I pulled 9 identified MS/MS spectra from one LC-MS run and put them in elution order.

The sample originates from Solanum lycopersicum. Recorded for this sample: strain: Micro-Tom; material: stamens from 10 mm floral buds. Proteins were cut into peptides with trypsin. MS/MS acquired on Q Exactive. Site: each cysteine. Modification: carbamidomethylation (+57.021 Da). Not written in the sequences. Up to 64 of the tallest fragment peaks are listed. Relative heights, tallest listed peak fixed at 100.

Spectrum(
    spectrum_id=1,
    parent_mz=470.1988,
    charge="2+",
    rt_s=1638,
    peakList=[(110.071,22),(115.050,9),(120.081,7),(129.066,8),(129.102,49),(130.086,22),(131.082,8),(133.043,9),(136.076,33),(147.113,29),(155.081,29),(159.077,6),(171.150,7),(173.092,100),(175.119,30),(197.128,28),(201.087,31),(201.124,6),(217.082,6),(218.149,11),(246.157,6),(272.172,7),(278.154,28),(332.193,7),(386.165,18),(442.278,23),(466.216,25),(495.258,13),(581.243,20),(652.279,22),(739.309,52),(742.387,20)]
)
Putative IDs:
* AESADGMMK (confidence 0.99)
What each peak is: 147.113: y1, 278.154: y2, 466.216: y4, 581.243: y5, 652.279: y6, 739.309: y7, 201.087: b2, 129.102: y1-H2O, 130.086: y1-NH3, 173.092: a2, 131.082: int SA-CO, 159.077: int SA, 217.082: int ES

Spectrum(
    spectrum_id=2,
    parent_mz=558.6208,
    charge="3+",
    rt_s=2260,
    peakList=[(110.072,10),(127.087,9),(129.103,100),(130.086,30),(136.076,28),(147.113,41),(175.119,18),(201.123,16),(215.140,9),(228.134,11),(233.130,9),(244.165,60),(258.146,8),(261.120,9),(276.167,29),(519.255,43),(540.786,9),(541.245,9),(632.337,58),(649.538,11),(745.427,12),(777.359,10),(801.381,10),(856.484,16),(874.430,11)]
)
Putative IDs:
* VKDGASQDQILNETR (confidence 0.90)
What each peak is: 175.119: y1, 276.167: y2, 519.255: y4, 632.337: y5, 745.427: y6, 801.381: b8

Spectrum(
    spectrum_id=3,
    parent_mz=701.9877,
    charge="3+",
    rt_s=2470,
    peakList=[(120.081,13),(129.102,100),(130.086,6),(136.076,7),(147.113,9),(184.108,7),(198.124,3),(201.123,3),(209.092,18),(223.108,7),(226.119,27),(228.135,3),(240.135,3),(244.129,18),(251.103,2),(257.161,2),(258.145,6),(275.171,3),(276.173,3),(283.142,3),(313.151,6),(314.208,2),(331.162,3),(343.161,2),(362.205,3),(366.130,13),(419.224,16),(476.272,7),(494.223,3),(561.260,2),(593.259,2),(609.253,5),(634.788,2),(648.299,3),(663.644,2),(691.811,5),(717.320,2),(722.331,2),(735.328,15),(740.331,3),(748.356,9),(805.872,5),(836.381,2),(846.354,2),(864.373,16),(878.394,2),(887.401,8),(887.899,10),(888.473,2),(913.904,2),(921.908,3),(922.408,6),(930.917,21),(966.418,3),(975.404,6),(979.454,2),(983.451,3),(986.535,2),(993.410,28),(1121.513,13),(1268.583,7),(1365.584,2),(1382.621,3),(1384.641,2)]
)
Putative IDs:
* DKSYDLNFKEESNDGSQK (confidence 0.99)
What each peak is: 147.113: y1, 275.171: y2, 362.205: y3, 419.224: y4, 648.299: y6, 735.328: y7, 864.373: y8, 993.410: y9, 1121.513: y10, 561.260: y10²⁺, 1268.583: y11, 634.788: y11²⁺, 1382.621: y12, 691.811: y12²⁺, 748.356: y13²⁺, 805.872: y14²⁺, 887.401: y15²⁺, 930.917: y16²⁺, 663.644: y17³⁺, 244.129: b2, 331.162: b3, 494.223: b4, 609.253: b5, 722.331: b6, 836.381: b7, 983.451: b8, 129.102: y1-H2O, 130.086: y1-NH3, 257.161: y2-H2O, 258.145: y2-NH3, 717.320: y7-H2O, 846.354: y8-H2O, 975.404: y9-H2O, 1365.584: y12-NH3, 878.394: y15-H2O²⁺, 921.908: y16-H2O²⁺, 922.408: y16-NH3²⁺, 226.119: b2-H2O, 313.151: b3-H2O, 966.418: b8-NH3, 223.108: int SY-CO, 228.135: int LN, 251.103: int SY, 276.173: int FK, 343.161: int DLN, 366.130: int SYD, 120.081: imm(F), 136.076: imm(Y), 887.899: y15²⁺ isotope

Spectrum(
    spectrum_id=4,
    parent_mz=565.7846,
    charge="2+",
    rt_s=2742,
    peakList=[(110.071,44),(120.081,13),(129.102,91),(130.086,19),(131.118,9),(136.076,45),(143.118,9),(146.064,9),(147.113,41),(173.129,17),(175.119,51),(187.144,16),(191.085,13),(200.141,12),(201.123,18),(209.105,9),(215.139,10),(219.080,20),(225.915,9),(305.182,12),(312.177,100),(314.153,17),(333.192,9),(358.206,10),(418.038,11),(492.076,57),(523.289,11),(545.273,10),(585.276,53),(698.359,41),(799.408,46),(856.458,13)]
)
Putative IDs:
* MSLTLSADHR (confidence 0.99)
What each peak is: 175.119: y1, 312.177: y2, 585.276: y5, 698.359: y6, 799.408: y7, 219.080: b2, 314.153: b3-H2O, 191.085: a2, 173.129: int SL-CO, 187.144: int LT-CO, 201.123: int SL, 215.139: int LT, 110.071: imm(H)

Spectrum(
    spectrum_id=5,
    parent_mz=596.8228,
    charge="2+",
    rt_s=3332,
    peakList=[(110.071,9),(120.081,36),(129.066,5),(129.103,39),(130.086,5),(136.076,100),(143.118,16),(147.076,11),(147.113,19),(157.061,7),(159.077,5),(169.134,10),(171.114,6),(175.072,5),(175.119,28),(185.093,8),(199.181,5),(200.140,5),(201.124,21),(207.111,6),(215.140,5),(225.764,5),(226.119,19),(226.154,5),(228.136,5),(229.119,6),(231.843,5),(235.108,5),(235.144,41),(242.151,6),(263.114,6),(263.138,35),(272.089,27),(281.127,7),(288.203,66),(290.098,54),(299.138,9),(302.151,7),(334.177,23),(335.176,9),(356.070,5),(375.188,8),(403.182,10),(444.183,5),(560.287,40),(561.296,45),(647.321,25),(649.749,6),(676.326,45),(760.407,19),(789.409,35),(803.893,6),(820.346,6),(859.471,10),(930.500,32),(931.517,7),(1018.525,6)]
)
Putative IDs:
* VYAVISPQMGK (confidence 0.99)
What each peak is: 147.113: y1, 335.176: y3, 560.287: y5, 647.321: y6, 760.407: y7, 859.471: y8, 930.500: y9, 263.138: b2, 334.177: b3, 129.103: y1-H2O, 130.086: y1-NH3, 235.144: a2, 136.076: imm(Y)
Likely also present: SSDLLDTGDIR, 2+, precursor 596.30. Ions: 175.072: b2, 175.119: y1, 288.203: y2, 290.098: b3, 403.182: b4, 561.296: y5, 676.326: y6, 789.409: y7

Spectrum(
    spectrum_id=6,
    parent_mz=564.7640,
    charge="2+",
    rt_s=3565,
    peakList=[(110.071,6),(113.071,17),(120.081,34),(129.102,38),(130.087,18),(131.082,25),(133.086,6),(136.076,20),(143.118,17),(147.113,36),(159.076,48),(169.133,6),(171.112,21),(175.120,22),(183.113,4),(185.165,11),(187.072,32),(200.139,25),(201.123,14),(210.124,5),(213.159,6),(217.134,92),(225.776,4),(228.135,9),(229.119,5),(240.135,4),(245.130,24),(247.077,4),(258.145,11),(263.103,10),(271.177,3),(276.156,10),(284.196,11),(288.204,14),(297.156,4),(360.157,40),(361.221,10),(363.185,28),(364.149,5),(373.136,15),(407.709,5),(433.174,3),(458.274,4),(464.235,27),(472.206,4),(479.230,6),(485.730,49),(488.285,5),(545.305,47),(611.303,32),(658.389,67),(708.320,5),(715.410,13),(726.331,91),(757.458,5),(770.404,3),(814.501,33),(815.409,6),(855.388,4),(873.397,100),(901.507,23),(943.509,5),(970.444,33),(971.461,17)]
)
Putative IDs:
* GTPFDFTSEK (confidence 0.99)
What each peak is: 147.113: y1, 276.156: y2, 363.185: y3, 464.235: y4, 611.303: y5, 726.331: y6, 873.397: y7, 970.444: y8, 485.730: y8²⁺, 159.076: b2, 129.102: y1-H2O, 130.087: y1-NH3, 258.145: y2-H2O, 708.320: y6-H2O, 855.388: y7-H2O, 131.082: a2, 228.135: a3, 217.134: int PF-CO, 245.130: int PF, 263.103: int FD, 360.157: int PFD, 364.149: int DFT, 120.081: imm(F)
Likely also present: DAEGVIGAELR, 2+, precursor 565.30. Ions: 175.120: y1, 187.072: b2, 288.204: y2, 373.136: b4, 472.206: b5, 488.285: y4, 545.305: y5, 658.389: y6, 757.458: y7

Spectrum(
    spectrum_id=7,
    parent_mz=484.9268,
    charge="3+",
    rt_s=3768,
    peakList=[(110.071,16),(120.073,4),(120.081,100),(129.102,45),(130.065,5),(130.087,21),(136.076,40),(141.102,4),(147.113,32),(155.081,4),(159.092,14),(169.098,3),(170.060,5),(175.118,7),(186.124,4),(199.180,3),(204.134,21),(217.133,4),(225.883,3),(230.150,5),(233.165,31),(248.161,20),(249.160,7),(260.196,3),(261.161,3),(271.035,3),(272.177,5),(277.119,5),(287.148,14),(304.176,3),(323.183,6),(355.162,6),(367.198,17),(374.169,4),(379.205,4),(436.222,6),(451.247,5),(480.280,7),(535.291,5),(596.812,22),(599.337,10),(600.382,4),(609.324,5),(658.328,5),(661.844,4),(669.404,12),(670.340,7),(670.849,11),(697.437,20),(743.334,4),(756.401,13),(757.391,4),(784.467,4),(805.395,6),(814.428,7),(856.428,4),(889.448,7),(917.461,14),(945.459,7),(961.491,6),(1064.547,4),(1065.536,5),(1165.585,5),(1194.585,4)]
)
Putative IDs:
* LFFRPEQVGMTK (confidence 0.99)
What each peak is: 147.113: y1, 248.161: y2, 379.205: y3, 436.222: y4, 535.291: y5, 889.448: y8, 596.812: y10²⁺, 670.340: y11²⁺, 261.161: b2, 129.102: y1-H2O, 130.087: y1-NH3, 230.150: y2-H2O, 233.165: a2, 355.162: int PEQ, 451.247: int FFR, 120.081: imm(F)

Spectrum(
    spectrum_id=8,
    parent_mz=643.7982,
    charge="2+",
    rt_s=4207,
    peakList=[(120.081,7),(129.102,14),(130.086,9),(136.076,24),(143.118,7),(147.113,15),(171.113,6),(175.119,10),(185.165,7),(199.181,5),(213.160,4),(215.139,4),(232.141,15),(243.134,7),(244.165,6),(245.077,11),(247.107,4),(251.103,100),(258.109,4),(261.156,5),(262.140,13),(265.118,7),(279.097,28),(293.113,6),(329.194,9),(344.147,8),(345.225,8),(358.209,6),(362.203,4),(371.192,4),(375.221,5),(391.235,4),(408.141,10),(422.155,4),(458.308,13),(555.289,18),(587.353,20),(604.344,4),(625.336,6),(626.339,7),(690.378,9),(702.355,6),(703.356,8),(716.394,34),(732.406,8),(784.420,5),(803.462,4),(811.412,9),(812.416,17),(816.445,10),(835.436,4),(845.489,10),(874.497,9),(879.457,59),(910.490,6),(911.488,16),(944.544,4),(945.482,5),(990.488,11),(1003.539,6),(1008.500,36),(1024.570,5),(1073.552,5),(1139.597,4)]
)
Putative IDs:
* DYEYEELLGR (confidence 0.99)
What each peak is: 175.119: y1, 232.141: y2, 345.225: y3, 458.308: y4, 587.353: y5, 716.394: y6, 879.457: y7, 1008.500: y8, 279.097: b2, 408.141: b3, 990.488: y8-H2O, 251.103: a2, 143.118: int LG-CO, 171.113: int LG, 215.139: int EL-CO, 243.134: int EL, 265.118: int YE-CO, 293.113: int YE, 422.155: int EYE, 136.076: imm(Y)

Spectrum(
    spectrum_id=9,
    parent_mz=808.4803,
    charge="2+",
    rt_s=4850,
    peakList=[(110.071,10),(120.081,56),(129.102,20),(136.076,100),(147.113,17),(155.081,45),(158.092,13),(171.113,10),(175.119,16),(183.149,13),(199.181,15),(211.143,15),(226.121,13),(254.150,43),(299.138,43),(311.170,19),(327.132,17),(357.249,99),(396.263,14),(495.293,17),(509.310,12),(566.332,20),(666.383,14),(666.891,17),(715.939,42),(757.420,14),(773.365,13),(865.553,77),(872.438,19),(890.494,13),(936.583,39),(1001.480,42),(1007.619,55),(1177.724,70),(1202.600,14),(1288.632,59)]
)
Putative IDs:
* NAPGVGLAAPQIGIPLK (confidence 0.90)
What each peak is: 147.113: y1, 357.249: y3, 865.553: y8, 936.583: y9, 1007.619: y10, 1177.724: y12, 715.939: y15²⁺, 129.102: y1-H2O, 158.092: a2, 254.150: int PGV, 311.170: int PGVG, 495.293: int PGVGLA, 509.310: int PQIGI